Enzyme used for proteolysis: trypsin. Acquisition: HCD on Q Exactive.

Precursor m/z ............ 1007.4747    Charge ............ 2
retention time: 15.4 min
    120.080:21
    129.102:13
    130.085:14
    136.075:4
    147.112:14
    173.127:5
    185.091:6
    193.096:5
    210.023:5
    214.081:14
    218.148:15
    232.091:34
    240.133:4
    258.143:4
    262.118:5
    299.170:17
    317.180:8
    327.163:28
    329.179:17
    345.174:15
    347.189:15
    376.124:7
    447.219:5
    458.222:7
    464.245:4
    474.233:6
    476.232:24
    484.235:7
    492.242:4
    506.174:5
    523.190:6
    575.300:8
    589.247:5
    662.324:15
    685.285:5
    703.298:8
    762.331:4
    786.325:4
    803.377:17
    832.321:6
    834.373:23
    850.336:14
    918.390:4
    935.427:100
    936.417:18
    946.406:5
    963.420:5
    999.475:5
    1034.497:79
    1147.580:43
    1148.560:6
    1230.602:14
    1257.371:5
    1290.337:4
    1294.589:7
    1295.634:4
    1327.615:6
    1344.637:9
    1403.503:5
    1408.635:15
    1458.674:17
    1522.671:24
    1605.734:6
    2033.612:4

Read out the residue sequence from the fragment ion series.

From precursor m/z 1007.4747 and charge 2+, the neutral mass comes to 2012.935 Da.

y series, reading in from the C-terminus, initial value water plus a proton (19.018):
y1 147.112: +128.094 = K
y2 218.148: +71.036 = A
y3 347.189: +129.041 = E
y4 476.232: +129.043 = E
y5 575.300: +99.068 = V
y6 662.324: +87.024 = S
y7 834.373: +172.049 = D(+57.02)
y8 935.427: +101.054 = T
y9 1034.497: +99.070 = V
y10 1147.580: +113.083 = L/I
Remaining mass between the last y ion and MH+: 866.36 = residues not identified by this step

We read the b series from the N-terminus, starting from a proton (1.007):
b? 232.091: +231.084 = a gap consistent with A + C(+57.02)
b? 345.174: +113.083 = L/I
b? 492.242: +147.068 = F

From b 492.242, y 1147.580 and the neutral mass: 375.13 = residues not identified by this step

Combined: <231.084>LF<375.13>LVTD[+57.0215]SVEEAK. These steps give only the mass of each gap. Read L as L or I.

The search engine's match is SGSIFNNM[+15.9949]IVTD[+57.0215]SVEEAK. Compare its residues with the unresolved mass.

SGS weighs 231.086, for the gap of 231.084.
NNM[+15.9949] weighs 375.121, for the gap of 375.13.
Its calculated mass is 2012.936 Da, and the precursor gives 2012.935.

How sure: high, 90%
Fragment assignments:
imm(F) 120.080
y1-18 129.102
y1-17 130.085
y1 147.112
b3-18 214.081
y2 218.148
b3 232.091
internal GSI-18 240.133
internal GSI 258.143
internal FN 262.118
a4 317.180
b4-18 327.163
y3-18 329.179
b4 345.174
y3 347.189
internal NNM[+15.9949] 376.124
y4-18 458.222
a5 464.245
b5-18 474.233
y4 476.232
b5 492.242
internal FNNM[+15.9949] 523.190
y5 575.300
b6-17 589.247
y6 662.324
b7-17 703.298
y7 834.373
b8-17 850.336
y8-17 918.390
y8 935.427
b9-17 963.420
y9 1034.497
y10 1147.580
y11 1294.589
y12 1408.635
y13 1522.671